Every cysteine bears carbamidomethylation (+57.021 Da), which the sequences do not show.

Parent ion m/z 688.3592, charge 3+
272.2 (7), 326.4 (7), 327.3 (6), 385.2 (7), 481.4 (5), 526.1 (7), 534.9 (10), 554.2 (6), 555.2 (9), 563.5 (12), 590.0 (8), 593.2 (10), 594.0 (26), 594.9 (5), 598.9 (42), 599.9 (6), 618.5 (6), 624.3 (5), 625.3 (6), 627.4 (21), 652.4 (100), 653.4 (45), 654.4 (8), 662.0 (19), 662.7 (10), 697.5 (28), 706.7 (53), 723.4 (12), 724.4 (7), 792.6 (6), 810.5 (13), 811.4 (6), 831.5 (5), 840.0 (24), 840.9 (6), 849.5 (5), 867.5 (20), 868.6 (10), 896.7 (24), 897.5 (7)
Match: EQQERPASAAGAGSAPAVIPR, probability 90%
Modifications: none
Elemental formula: C86H143N29O30
Precursor error: +0.1 ppm
Bond coverage: 9 of 20
Assigned peaks: y2 272.2; y3 385.2; y5 555.2; y6 652.4; y7 723.4; y8 810.5; y9 867.5; b10++ 534.9; b11++ 563.5; b12++ 598.9; b13++ 627.4; b15++ 706.7; b19++ 896.7; y9-H2O 849.5; b12-H2O++ 590.0; b14-H2O++ 662.0; y6 M+1 653.4; y7 M+1 724.4; y8 M+1 811.4; y9 M+1 868.6

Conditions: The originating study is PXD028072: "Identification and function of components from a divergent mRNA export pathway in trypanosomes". The sample originates from Trypanosoma cruzi Dm28c. Conditions of this sample: strain: Dm28c; treatment: pull-down bait TcSub2. Proteolytic enzyme: trypsin. What were the spectra measured on? LTQ Orbitrap XL ETD. MS2 resolution: low (0.5 m/z tolerance).